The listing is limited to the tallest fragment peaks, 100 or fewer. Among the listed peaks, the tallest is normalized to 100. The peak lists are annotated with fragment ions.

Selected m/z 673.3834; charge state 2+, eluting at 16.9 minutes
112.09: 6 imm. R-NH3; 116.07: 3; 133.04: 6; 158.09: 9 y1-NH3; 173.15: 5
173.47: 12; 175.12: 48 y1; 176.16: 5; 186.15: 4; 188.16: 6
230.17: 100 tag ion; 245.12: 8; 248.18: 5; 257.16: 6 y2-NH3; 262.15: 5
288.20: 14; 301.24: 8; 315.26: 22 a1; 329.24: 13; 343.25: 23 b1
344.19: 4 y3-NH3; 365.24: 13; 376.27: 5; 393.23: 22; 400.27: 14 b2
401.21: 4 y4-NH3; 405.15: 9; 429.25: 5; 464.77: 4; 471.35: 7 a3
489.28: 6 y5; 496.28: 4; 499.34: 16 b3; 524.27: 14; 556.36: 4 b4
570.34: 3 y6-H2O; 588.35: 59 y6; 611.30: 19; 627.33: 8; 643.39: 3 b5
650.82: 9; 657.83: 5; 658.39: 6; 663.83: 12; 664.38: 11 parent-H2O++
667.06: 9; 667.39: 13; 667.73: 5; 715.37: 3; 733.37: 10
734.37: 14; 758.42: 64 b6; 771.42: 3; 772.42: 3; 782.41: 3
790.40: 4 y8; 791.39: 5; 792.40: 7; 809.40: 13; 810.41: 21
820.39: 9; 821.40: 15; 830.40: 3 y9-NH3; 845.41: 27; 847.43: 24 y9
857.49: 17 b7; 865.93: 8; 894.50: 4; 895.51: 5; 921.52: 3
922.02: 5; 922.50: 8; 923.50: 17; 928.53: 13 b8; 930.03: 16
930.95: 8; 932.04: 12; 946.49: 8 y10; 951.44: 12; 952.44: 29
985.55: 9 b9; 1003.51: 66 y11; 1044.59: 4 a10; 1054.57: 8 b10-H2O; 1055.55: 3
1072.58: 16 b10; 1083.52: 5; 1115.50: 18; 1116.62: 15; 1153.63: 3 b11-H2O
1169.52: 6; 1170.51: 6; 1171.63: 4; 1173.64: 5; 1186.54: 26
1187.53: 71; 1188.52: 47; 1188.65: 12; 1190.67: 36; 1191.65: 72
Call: (+229.16)-IGVGSDVAGSVR
Est. probability: 0.99
PTMs: a TMT 6/10/11-plex tag on the N-terminus | Elemental formula: C54[13C]4H101N16[15N]O19 | Intensity explained: 41% | Bond coverage: 11 of 11 | Source protein: amidase (CTHT_0059210, G0SD75) | Protein positions: 207-218 | Organism: Chaetomium thermophilum | Measured neutral mass: 1344.752 Da | Residues the ladder does not order: none
Probably co-isolated: (+229.16)-YMSPTLC(+57.02)SR [z=2] - 262.15 is y2 | 524.27 is b2 | 611.30 is b3 | 733.37 is y6 | 809.40 is b5 | 820.39 is y7 | 951.44 is y8

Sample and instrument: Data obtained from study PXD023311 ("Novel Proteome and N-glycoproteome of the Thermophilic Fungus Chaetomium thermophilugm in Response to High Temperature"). The sample originates from Thermochaetoides thermophila. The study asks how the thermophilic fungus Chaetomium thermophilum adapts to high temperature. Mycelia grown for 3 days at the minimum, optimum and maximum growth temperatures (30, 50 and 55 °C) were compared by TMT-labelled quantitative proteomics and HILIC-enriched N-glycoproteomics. The sample: strain: CGMCC 3.17990; material: mycelium; medium: CCM medium; time: 3 days growth; temperature: 30, 50 and 55 °C mixed in one TMT set; fraction: 6. Cleaved with trypsin. The instrument was Q Exactive Plus, and the fragmentation method was HCD.